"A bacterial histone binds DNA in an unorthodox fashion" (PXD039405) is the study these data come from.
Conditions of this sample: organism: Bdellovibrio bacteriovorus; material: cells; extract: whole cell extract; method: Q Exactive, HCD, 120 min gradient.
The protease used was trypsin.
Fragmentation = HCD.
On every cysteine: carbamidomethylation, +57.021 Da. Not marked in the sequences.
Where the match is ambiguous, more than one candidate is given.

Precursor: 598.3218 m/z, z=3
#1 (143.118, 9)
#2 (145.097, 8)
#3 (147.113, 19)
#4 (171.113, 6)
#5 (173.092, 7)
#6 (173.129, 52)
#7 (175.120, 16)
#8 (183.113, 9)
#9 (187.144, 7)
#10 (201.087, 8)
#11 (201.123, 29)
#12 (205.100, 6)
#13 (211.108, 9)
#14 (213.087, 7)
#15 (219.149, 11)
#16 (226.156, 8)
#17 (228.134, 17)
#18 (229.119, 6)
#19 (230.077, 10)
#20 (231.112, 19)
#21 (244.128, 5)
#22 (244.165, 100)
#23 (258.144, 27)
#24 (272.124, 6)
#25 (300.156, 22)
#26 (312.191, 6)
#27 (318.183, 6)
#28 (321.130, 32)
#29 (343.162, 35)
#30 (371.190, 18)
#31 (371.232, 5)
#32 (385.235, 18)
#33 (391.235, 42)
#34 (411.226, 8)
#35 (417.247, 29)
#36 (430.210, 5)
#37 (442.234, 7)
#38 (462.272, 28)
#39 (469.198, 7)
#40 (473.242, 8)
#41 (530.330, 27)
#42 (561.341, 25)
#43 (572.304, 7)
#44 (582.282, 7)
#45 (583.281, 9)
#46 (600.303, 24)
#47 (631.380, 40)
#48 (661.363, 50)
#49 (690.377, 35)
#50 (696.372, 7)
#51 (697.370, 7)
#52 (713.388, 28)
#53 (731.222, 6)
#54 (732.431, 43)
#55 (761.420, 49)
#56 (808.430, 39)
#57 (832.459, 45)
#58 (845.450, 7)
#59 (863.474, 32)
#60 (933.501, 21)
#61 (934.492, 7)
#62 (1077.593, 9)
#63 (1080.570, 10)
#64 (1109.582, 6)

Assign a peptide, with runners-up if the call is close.
INDLSGLFTAAEVAFPK [secure, 99%]

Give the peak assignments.
- y1, 147.113
- y2, 244.165
- y3, 391.235
- y4, 462.272
- y5, 561.341
- y6, 690.377
- y7, 761.420
- y8, 832.459
- y9, 933.501
- y10, 1080.570
- b2, 228.134
- b3, 343.162
- b6, 600.303
- b7, 713.388
- y2-H2O, 226.156
- b2-NH3, 211.108
- b6-H2O, 582.282
- b6-NH3, 583.281
- a6, 572.304
- internal GL-CO, 143.118
- internal TA-CO, 145.097
- internal GL, 171.113
- internal TA, 173.092
- internal LS-CO, 173.129
- internal LS-H2O, 183.113
- internal AE, 201.087
- internal LS, 201.123
- internal DL, 229.119
- internal ND, 230.077
- internal TAA, 244.128
- internal LSG, 258.144
- internal AAE, 272.124
- internal AEV, 300.156
- internal GLF, 318.183
- internal AAEV, 371.190
- internal LSGL, 371.232

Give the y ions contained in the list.
y1, y2, y3, y4, y5, y6, y7, y8, y9 and y10.

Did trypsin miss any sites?
Missed cleavages: none.

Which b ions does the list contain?
b2, b3, b6 and b7.

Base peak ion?
The identity of the m/z 244.165 peak is y2: the last 2 residues (PK), charge 1+.